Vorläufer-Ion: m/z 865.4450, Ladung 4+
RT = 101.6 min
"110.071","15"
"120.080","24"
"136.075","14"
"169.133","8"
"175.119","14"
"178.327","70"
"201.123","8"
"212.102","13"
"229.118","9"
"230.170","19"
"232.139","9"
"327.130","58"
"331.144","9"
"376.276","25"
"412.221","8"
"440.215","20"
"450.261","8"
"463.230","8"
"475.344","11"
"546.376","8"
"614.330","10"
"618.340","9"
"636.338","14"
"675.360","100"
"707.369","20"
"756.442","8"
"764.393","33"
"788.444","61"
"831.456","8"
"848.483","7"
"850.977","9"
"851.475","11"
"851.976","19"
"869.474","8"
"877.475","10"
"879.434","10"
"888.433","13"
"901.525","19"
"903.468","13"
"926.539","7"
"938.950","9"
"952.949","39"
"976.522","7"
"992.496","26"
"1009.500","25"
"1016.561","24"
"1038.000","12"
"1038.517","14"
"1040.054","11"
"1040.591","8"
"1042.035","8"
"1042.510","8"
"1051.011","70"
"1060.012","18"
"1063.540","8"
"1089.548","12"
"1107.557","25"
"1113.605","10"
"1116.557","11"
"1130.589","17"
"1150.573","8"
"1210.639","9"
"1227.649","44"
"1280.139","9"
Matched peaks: y1 175.119; y2 232.139; y5 618.340; y6 675.360; y7 788.444; y8 901.525; y9 1016.561; y10 1130.589; y11 1227.649; y11++ 614.330; b2 450.261; b3 636.338; b4 707.369; b5 764.393; b6 877.475; b7 992.496; b8 1063.540; b9 1150.573; b15++ 888.433; b16++ 952.949; b17++ 1009.500; b18++ 1060.012; b19++ 1116.557; y11-NH3 1210.639; b15-H2O++ 879.434; b18-H2O++ 1051.011; b19-H2O++ 1107.557; internal LD-CO 201.123; internal PN 212.102; internal LD 229.118; internal PND 327.130; internal IGC[Carbamidomethyl] 331.144; internal IPND 440.215; H immonium 110.071; Y immonium 136.075; intact tag 230.170
ID: [TMT6plex]-GYWAGLDASAQTTSHELTIPNDLIGC[Carbamidomethyl]IIGR
Reliability: almost certain, 99%
Other possibilities: none
Error: +0.2 ppm
Measured neutral mass: 3457.751 Da
Order not fixed by the main ion series: G1-Y2, A10-H15, C26-I28

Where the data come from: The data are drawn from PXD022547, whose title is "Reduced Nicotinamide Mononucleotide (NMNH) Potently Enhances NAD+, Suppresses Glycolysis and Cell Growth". Sample origin: Homo sapiens. Sample details: material: cultured cells. Digestion was done with trypsin. Recorded with HCD fragmentation (instrument: Orbitrap Fusion Lumos).